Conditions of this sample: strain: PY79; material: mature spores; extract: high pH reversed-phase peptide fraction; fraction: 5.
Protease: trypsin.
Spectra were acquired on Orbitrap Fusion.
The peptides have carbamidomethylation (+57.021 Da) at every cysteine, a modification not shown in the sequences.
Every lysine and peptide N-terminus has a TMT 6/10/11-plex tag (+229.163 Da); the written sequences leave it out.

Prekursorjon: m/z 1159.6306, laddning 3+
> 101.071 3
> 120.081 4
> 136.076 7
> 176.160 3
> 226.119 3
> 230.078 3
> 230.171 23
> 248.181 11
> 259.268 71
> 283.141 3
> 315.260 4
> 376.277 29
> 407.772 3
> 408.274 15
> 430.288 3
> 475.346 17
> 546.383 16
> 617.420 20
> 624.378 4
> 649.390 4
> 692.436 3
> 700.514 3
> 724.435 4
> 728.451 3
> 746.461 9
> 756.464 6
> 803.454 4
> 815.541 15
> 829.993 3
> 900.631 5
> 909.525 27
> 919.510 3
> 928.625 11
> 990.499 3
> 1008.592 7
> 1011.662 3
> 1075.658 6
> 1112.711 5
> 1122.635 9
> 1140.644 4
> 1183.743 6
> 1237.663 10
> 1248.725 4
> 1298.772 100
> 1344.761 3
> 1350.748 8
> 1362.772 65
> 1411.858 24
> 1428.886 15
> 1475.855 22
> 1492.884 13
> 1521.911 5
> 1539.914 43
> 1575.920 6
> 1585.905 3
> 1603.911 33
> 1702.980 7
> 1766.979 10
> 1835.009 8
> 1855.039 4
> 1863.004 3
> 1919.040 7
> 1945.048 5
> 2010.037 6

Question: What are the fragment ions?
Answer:
- 376.277: y1 +K
- 475.346: y2 +V
- 546.383: y3 +A
- 617.420: y4 +A
- 746.461: y5 +E
- 909.525: y6 +Y
- 1008.592: y7 +V
- 1122.635: y8 +N
- 1237.663: y9 +D
- 1350.748: y10 +L
- 700.514: b2 +IK
- 815.541: b3 +D
- 408.274: b3++
- 928.625: b4 +L
- 1075.658: b5 +M(+15.99)
- 624.378: b7++ +TA
- 1362.772: b8 +D
- 1475.855: b9 +L
- 1603.911: b10 +Q
- 1766.979: b11 +Y
- 728.451: y5-H2O
- 1011.662: b5-CH4SO
- 1112.711: b6-CH4SO
- 1183.743: b7-CH4SO
- 1298.772: b8-CH4SO
- 1344.761: b8-H2O
- 1411.858: b9-CH4SO
- 1539.914: b10-CH4SO
- 1585.905: b10-H2O
- 1702.980: b11-CH4SO
- 1863.004: b12-CH4SO
- 2010.037: b13-H2O
- 315.260: a1
- 900.631: a4
- 1575.920: a10
- 230.078: internal-DN
- 101.071: immonium Q
- 136.076: immonium Y
- 230.171: intact tag

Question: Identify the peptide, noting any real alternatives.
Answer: IKDLM(+15.99)TADLQYCTVLDNVYEAAVK
Probability correct: 0.99
Runners-up: none

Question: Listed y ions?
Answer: y1, y2, y3, y4, y5, y6, y7, y8, y9 and y10.

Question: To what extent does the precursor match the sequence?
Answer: We calculate m/z 1159.6256, so the error is +4.3 ppm.